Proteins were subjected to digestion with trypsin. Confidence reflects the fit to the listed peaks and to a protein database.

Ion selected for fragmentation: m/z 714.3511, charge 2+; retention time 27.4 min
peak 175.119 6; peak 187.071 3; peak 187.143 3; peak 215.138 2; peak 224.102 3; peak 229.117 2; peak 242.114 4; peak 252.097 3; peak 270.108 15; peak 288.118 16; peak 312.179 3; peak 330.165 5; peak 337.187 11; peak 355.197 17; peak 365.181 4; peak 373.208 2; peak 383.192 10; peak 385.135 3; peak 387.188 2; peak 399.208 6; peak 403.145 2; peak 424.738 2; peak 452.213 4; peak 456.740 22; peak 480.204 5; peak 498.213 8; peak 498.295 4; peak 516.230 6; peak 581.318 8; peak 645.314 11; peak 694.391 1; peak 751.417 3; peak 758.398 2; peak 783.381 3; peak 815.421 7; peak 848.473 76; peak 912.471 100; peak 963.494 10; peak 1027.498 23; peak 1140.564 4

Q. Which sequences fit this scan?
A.
1. EGTLDPGIM(+15.99)VSHR [0.99]

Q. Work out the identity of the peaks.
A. 912.471: y8, 848.473: y8-CH4SO, 1027.498: y9, 456.740: y8++, 288.118: b3, 270.108: b3-H2O, 645.314: y5, 963.494: y9-CH4SO, 383.192: b4-H2O, 581.318: y5-CH4SO, 815.421: y7, 175.119: y1, 399.208: y3, 516.230: b5, 330.165: TLD internal, 751.417: y7-CH4SO, 783.381: b8, 187.143: TL-CO internal, 187.071: b2, 312.179: y2, 424.738: y8-CH4SO++, 229.117: LD internal, 215.138: TL internal, 758.398: y6, 387.188: GTLD internal

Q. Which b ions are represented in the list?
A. b2, b3, b5 and b8.

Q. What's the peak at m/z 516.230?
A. The ion b5 gives the peak at m/z 516.230; it corresponds to the first 5 residues (EGTLD), charge 1+.

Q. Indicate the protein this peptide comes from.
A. Alcohol dehydrogenase-like N-terminal domain-containing protein (SMACR_05859, A0A8S8ZFX1), residues 398 to 410.

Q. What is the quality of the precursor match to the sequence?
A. Error in ppm: +0.1 (calculated m/z 714.3510).